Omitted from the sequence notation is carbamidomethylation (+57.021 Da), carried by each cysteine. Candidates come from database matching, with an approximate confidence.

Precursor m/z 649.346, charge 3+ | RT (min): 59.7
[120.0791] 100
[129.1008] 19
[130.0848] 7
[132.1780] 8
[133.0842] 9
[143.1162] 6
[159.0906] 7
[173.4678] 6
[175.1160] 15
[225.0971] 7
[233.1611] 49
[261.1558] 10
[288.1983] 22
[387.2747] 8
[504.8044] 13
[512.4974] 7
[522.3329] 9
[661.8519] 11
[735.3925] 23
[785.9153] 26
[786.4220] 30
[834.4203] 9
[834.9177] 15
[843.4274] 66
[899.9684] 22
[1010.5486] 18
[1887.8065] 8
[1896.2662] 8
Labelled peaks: 175.1160 [y1+] | 504.8044 [y8++] | 735.3925 [y12++] | 785.9153 [y13++] | 843.4274 [y14++] | 899.9684 [y15++] | 261.1558 [b2+] | 834.4203 [y14-H2O++] | 834.9177 [y14-NH3++] | 233.1611 [a2+] | 120.0791 [imm. F] | 786.4220 [y13++ isotope]
Proposed peptide: FLDTFAQDRTHNLIVR, probability 90%
Mods: none
Molecular formula: C87H136N26O25
Share of listed intensity explained: 70%
Backbone bonds with an ion: 6 of 15
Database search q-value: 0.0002
Order not fixed by the main ion series: F5-D8, R9-V15

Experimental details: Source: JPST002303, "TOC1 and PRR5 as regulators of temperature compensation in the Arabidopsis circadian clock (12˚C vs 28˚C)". Sample: Arabidopsis thaliana. The enzyme used for digestion was trypsin. Spectra from Orbitrap Exploris 480, fragmentation method HCD.